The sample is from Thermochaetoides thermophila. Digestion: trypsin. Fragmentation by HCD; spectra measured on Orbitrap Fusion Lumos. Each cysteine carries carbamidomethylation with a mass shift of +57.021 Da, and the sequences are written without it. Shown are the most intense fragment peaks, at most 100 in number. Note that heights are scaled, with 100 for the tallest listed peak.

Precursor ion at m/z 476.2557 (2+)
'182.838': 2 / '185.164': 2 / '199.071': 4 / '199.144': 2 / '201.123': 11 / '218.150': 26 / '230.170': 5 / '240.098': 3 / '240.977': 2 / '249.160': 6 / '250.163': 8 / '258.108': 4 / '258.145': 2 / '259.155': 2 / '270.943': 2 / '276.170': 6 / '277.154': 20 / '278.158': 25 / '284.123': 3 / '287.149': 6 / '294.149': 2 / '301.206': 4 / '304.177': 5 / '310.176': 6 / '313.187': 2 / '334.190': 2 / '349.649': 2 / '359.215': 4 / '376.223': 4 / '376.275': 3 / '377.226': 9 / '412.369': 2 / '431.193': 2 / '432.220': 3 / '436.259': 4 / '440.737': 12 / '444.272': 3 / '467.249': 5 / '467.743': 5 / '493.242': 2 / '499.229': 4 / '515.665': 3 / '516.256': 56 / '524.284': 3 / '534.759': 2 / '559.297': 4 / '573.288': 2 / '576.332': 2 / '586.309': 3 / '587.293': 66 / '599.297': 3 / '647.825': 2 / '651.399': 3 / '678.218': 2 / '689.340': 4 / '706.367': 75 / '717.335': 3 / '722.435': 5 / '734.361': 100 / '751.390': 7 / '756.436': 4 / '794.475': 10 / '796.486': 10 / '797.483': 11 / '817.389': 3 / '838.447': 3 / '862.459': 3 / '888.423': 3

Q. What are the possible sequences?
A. {"RFPDAFKA": "99%"}

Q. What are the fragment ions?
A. 734.361 is b6, 706.367 is a6, 587.293 is b5, 516.256 is b4, 218.150 is y2, 201.123 is y2-17, 276.170 is int FK, 287.149 is b2-17, 467.743 is precursor-17^2, 304.177 is b2, 467.249 is precursor-18^2, 436.259 is y4, 499.229 is b4-17, 559.297 is a5, 284.123 is int PDA, 862.459 is b7, 717.335 is b6-17, 294.149 is b5^2, 431.193 is int FPDA

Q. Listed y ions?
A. y2 and y4.

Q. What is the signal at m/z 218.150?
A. m/z 218.150: y2, the last 2 residues (KA), charge 1+.

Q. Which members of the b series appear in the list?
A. b2, b4, b5, b6 and b7.